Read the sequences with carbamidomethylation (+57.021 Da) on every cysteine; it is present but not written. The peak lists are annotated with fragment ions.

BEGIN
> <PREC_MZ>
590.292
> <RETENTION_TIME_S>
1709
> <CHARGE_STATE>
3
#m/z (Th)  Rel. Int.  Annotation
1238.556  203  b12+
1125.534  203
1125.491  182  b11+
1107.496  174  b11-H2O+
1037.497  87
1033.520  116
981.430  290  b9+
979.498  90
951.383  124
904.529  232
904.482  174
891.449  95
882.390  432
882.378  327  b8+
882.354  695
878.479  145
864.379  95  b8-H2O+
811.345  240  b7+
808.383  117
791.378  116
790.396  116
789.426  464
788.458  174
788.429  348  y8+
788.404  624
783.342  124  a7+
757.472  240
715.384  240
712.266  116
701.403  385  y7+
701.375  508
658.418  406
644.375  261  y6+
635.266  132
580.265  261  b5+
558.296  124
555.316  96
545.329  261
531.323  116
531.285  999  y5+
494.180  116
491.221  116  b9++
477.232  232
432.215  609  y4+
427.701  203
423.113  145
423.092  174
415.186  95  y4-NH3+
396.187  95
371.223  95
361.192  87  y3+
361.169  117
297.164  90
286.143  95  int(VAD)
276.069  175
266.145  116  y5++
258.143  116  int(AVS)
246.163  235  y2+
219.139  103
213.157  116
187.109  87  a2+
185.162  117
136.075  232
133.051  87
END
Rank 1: VDDHIACAVSGLVADAR, probability 0.99
Mods: only the fixed ones | Elemental formula: C73H121N23O26S | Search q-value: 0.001 | Measured neutral mass: 1767.854 Da | Residues the ladder does not order: V1-I5, A6-C7, A16-R17

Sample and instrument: organism=Opisthorchis viverrini. Conditions of this sample: material: 120k extracellular vesicles from adult worm excretory/secretory products; medium: RPMI 1640 with 1% glucose; extract: intravesicular cargo proteins (sonication release); fraction: gel slice 5. Enzymatic digestion was performed using trypsin. Data acquired on TripleTOF 6600.